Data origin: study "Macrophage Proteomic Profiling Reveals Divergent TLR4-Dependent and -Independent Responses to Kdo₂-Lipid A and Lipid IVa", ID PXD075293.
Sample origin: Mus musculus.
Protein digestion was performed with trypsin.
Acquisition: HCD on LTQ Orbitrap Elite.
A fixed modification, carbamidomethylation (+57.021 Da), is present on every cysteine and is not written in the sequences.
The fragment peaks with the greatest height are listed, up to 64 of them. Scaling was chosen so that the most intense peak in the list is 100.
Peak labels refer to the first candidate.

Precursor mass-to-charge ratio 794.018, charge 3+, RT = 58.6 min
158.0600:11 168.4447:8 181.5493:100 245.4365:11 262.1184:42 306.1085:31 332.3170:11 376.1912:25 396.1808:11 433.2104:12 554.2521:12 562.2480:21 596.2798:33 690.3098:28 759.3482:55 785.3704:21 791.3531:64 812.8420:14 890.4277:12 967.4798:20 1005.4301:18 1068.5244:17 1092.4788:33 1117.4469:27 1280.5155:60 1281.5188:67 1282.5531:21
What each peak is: {"y3 +EER": 433.2104, "y4 +E": 562.2480, "y5 +Q": 690.3098, "y6 +T": 791.3531, "y6^2": 396.1808, "y7 +V": 890.4277, "y8 +D": 1005.4301, "y9 +S": 1092.4788, "b6-NH3": 554.2521}
Matches: {"LNQSGASVGTDEESDVTQEEER": 0.90}
Modified residues: none
Chemical formula: C93H150N28O45
Calculated monoisotopic mass: 2379.0310 Da
Explained intensity: 27%
From protein: E3 SUMO-protein ligase RanBP2 (Ranbp2, Q9ERU9)
Protein positions: 2121-2142